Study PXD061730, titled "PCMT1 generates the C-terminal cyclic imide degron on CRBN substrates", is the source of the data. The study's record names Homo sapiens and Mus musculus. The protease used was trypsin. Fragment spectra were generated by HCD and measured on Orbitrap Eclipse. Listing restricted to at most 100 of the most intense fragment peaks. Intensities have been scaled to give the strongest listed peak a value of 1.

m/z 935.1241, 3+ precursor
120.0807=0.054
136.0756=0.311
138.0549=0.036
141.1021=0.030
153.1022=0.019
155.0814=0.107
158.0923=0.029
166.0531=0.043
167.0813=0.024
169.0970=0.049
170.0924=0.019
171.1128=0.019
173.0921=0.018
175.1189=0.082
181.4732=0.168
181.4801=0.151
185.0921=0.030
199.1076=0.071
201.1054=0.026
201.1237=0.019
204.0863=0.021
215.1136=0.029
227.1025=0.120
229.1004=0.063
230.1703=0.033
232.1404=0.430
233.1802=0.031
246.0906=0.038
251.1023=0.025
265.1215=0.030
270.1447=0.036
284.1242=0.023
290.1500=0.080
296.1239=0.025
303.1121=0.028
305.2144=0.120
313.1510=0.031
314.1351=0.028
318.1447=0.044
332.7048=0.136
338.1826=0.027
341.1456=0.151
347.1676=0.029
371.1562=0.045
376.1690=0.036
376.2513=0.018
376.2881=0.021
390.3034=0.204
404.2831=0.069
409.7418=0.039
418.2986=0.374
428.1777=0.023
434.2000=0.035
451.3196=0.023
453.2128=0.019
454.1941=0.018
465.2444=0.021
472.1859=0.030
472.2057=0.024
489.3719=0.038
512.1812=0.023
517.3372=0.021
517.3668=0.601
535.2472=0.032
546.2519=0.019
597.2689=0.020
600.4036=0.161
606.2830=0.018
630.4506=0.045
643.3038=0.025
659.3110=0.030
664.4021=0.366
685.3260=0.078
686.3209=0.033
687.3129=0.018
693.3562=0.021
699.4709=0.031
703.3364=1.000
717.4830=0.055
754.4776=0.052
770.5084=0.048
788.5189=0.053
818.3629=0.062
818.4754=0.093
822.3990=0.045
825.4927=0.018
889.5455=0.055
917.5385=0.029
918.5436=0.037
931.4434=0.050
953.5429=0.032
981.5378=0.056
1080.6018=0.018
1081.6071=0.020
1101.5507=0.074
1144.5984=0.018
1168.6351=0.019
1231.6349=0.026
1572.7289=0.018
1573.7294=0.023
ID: [+304.2071]-IVM[+15.9949]PGYYSPENMGLLDPATSDGR, firm
Mods: a TMTpro tag on the N-terminus and oxidation on M3
Bond coverage: 17 of 22
Neutral mass: 2802.350 Da
Termini: one end was not made by the enzyme
Ion assignments: y1 175.1189, y2 232.1404, y3 347.1676, y4 434.2000, y5 535.2472, y6 606.2830, y7 703.3364, y8 818.3629, y9 931.4434, y11 1101.5507, y15 1572.7289, b1 418.2986, b2 517.3668, b3 664.4021, b5 818.4754, b6 981.5378, b7 1144.5984, b8 1231.6349, y1-17 158.0923, y2-17 215.1136, y7-18 685.3260, b3-64 600.4036, b5-64 754.4776, b6-64 917.5385, b7-64 1080.6018, a1 390.3034, a2 489.3719, a6 953.5429, int. PA-28 141.1021, int. PG 155.0814, int. SP-18 167.0813, int. PA 169.0970, int. GL 171.1128, int. AT 173.0921, int. SP 185.0921, int. PE-28 199.1076, int. PE 227.1025, int. NM 246.0906, int. YS 251.1023, int. PAT 270.1447, int. DPA 284.1242, int. SPE-18 296.1239, int. NMG 303.1121, int. SPE 314.1351, int. PGY 318.1447, int. PEN 341.1456, int. SPEN 428.1777, int. PENM 472.1859, int. PATSD 472.2057, Imm-Y 136.0756, whole tag 305.2144, b7-64 iso1 1081.6071, y15 iso1 1573.7294